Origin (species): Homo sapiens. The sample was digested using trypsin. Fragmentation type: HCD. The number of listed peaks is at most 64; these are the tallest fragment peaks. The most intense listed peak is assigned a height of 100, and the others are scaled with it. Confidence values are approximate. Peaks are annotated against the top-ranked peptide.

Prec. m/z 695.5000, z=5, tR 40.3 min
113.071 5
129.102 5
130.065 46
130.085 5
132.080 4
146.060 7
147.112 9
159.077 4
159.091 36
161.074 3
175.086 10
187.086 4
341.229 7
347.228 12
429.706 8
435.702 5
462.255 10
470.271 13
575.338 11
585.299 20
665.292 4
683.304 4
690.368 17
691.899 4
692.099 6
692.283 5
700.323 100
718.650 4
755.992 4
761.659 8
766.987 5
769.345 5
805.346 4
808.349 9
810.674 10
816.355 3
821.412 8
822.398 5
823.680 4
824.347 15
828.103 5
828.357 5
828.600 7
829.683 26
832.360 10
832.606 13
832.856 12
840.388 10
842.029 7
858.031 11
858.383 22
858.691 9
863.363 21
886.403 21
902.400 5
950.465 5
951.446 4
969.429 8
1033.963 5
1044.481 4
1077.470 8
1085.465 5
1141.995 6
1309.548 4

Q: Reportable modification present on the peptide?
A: Yes, the peptide carries oxidation on M10.

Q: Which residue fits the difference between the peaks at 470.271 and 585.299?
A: It works out to 115.028, which fits aspartate (D) (residue mass 115.027).

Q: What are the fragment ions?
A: [(147.112, "y1"), (347.228, "y3"), (462.255, "y4"), (575.338, "y5"), (690.368, "y6"), (821.412, "y7"), (1309.548, "y11"), (840.388, "y14(2+)"), (969.429, "y16(2+)"), (1033.963, "y17(2+)"), (1077.470, "y18(2+)"), (718.650, "y18(3+)"), (1141.995, "y19(2+)"), (761.659, "y19(3+)"), (810.674, "y20(3+)"), (829.683, "y21(3+)"), (863.363, "y22(3+)"), (341.229, "b3"), (470.271, "b4"), (585.299, "b5"), (700.323, "b6"), (886.403, "b7"), (1044.481, "b9"), (129.102, "y1-18"), (130.085, "y1-17"), (683.304, "b6-17"), (691.899, "p-18(5+)"), (692.099, "p-17(5+)"), (159.077, "int. TG"), (159.091, "imm W")]

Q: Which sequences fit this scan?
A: RLAEDDWTGM[+15.9949]ESEEENKKDDEEMDIDTVK
Posterior probability: 99%
Next best: none found

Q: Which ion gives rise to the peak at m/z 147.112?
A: At m/z 147.112: y1, corresponding to the last residue (K), charge 1+.

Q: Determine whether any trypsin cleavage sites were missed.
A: 3 found, after R1, K17 and K18.

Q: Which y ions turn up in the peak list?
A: y1, y3, y4, y5, y6, y7, y11, y14, y16, y17, y18, y19, y20, y21 and y22.